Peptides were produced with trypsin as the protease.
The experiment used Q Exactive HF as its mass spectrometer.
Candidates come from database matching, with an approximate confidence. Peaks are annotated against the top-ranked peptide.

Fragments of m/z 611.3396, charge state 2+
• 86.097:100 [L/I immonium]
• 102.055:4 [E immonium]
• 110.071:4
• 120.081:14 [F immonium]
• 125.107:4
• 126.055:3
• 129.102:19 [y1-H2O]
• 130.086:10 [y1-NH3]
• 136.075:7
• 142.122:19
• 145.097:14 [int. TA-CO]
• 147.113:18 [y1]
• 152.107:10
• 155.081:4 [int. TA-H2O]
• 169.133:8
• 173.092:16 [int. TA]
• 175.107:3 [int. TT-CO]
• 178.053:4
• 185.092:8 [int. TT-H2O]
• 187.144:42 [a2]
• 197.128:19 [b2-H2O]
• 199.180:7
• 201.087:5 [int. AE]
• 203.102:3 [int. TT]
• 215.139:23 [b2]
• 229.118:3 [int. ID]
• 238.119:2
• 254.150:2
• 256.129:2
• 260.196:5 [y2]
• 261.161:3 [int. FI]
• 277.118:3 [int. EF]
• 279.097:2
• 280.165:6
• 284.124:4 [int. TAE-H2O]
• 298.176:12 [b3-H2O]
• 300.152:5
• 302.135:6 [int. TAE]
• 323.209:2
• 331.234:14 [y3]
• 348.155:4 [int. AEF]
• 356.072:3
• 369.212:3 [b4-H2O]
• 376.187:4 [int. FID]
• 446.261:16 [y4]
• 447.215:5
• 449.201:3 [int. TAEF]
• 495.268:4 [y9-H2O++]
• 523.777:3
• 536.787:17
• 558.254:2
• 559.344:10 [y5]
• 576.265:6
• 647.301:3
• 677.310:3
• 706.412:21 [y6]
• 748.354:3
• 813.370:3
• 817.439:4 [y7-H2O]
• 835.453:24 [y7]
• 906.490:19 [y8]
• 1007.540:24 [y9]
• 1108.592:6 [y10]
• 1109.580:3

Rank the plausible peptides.
LTTAEFIDAIK (confidence 99%)

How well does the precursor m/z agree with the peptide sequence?
Against the calculated m/z of 611.3399, the error is -0.5 ppm.

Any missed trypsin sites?
It has none.

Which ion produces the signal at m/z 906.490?
It is y8 at m/z 906.490: the last 8 residues (AEFIDAIK), charge 1+.

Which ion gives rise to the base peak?
m/z 86.097 corresponds to L/I immonium, i.e. the immonium ion of leucine or isoleucine.